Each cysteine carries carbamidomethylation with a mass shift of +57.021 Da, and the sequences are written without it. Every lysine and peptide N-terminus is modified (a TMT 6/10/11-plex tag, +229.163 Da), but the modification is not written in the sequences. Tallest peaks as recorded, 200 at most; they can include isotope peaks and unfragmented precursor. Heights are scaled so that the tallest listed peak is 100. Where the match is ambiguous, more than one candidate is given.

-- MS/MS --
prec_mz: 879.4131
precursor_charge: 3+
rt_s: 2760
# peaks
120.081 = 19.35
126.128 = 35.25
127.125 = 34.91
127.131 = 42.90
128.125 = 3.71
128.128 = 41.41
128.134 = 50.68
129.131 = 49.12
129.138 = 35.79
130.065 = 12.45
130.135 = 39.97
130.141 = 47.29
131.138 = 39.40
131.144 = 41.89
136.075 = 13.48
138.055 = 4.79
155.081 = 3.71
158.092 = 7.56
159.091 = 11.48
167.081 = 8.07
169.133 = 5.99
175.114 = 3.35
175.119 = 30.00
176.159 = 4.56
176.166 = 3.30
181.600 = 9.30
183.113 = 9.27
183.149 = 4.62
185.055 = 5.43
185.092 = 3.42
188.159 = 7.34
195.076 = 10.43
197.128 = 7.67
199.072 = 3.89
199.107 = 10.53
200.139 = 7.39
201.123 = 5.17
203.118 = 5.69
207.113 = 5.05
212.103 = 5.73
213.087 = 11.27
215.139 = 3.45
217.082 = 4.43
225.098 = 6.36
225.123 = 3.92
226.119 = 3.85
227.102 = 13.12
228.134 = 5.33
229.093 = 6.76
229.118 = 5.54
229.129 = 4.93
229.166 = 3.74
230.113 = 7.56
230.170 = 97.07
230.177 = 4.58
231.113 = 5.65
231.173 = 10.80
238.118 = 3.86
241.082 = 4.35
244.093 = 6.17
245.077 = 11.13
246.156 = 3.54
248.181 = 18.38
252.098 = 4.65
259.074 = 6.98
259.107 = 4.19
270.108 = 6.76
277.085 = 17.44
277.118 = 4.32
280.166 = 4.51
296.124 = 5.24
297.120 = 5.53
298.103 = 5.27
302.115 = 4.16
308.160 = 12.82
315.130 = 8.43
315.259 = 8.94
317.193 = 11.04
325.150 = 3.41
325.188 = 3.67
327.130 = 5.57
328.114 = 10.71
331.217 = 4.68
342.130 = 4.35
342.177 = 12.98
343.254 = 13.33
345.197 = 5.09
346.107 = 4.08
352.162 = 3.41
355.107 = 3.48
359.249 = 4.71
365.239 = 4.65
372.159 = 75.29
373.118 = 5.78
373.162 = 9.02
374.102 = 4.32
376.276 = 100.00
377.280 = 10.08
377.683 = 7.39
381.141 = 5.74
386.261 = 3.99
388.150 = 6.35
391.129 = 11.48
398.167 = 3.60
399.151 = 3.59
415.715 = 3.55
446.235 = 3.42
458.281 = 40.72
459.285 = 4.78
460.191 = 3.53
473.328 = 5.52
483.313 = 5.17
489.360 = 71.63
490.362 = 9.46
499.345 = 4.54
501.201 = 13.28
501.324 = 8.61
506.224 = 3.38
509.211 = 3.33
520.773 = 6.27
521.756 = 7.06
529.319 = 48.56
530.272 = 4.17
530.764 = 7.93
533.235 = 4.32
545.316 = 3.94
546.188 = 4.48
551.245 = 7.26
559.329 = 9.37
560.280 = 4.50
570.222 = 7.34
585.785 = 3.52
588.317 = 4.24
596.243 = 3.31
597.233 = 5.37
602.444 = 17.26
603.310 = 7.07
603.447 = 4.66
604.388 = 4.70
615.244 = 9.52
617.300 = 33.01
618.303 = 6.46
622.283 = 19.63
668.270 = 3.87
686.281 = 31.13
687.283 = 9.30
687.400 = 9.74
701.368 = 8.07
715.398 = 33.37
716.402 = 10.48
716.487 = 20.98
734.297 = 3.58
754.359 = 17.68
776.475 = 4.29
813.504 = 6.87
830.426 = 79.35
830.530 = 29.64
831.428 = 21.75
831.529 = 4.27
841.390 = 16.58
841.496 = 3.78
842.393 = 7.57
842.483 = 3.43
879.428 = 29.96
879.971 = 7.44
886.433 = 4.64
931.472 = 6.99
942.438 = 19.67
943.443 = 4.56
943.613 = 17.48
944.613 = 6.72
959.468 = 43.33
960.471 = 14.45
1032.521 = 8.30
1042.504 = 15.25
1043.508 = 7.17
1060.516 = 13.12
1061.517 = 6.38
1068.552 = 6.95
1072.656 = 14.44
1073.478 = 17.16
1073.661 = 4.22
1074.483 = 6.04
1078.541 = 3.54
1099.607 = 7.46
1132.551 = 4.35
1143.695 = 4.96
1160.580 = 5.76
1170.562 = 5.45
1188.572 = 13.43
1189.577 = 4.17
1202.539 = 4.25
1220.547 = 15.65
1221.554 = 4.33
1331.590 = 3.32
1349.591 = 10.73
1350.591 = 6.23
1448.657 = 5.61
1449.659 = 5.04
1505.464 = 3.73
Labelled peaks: 175.119 = y1 +R | 246.156 = y2 +A | 317.193 = y3 +A | 446.235 = y4 +E | 560.280 = y5 +N | 617.300 = y6 +G | 754.359 = y7 +H | 377.683 = y7++ | 841.390 = y8 +S | 942.438 = y9 +T | 1073.478 = y10 +M | 1220.547 = y11 +F | 1349.591 = y12 +E | 1448.657 = y13 +V | 343.254 = b1 +L | 458.281 = b2 +D | 529.319 = b3 +A | 715.398 = b4 +W | 830.426 = b5 +D | 959.468 = b6 +E | 1060.516 = b7 +T | 1188.572 = b8 +Q | 158.092 = y1-NH3 | 229.129 = y2-NH3 | 1202.539 = y11-H2O | 1331.590 = y12-H2O | 1042.504 = b7-H2O | 1170.562 = b8-H2O | 315.259 = a1 | 501.324 = a3 | 687.400 = a4 | 931.472 = a6 | 1032.521 = a7 | 1160.580 = a8 | 297.120 = int(NEA-H2O) | 315.130 = int(NEA) | 120.081 = imm(F) | 159.091 = imm(W) | 230.170 = whole tag | 126.128 = tag reporter | 127.125 = tag reporter | 127.131 = tag reporter | 128.125 = tag reporter | 128.128 = tag reporter | 128.134 = tag reporter | 129.131 = tag reporter | 129.138 = tag reporter | 130.135 = tag reporter | 130.141 = tag reporter | 131.138 = tag reporter | 131.144 = tag reporter | 231.173 = whole tag M+1 | 459.285 = b2 M+1 | 618.303 = y6 M+1 | 716.402 = b4 M+1 | 831.428 = b5 M+1 | 842.393 = y8 M+1 | 943.443 = y9 M+1 | 960.471 = b6 M+1 | 1043.508 = b7-H2O M+1 | 1061.517 = b7 M+1 | 1074.483 = y10 M+1 | 1189.577 = b8 M+1 | 1221.554 = y11 M+1 | 1350.591 = y12 M+1 | 1449.659 = y13 M+1
Sequences that fit: {"LDAWDETQVEFMTSHGNEAAR": "secure, 99%"}
Matched intensity: 52% | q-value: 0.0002 | Neutral mass: 2635.217 Da | Order not shown by the fragments: none

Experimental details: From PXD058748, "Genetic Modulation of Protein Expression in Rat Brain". The sample is from Rattus norvegicus. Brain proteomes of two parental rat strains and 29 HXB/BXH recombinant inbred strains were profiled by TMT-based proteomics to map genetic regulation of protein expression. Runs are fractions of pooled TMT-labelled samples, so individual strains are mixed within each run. The peptides come from proteins digested with trypsin. Spectra from Orbitrap Fusion, fragmentation method HCD.